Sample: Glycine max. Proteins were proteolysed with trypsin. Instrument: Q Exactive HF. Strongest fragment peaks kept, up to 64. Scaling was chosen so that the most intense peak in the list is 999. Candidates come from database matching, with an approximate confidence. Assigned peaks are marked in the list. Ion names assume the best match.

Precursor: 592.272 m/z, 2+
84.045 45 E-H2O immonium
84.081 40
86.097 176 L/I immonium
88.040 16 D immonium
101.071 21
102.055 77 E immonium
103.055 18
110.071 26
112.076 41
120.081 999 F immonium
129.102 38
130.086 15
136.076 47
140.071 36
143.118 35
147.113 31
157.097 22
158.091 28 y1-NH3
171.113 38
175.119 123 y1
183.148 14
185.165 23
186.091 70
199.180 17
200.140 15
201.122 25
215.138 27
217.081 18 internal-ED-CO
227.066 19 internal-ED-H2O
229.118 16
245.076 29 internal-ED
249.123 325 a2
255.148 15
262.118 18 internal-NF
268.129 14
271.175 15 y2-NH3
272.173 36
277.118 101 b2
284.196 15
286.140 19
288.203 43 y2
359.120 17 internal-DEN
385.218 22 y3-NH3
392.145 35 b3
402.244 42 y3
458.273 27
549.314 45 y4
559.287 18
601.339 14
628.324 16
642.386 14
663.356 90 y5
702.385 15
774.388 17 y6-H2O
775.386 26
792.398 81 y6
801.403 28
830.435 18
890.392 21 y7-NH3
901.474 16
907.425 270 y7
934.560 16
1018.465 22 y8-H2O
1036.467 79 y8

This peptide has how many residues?
Residues: 9.

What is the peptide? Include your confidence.
1) FEDENFNLR, confident

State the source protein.
Peptidyl-prolyl cis-trans isomerase (CYP11, A0A0R0ETG1), residues 91 to 99; the same sequence is also encoded elsewhere (other genes: 1).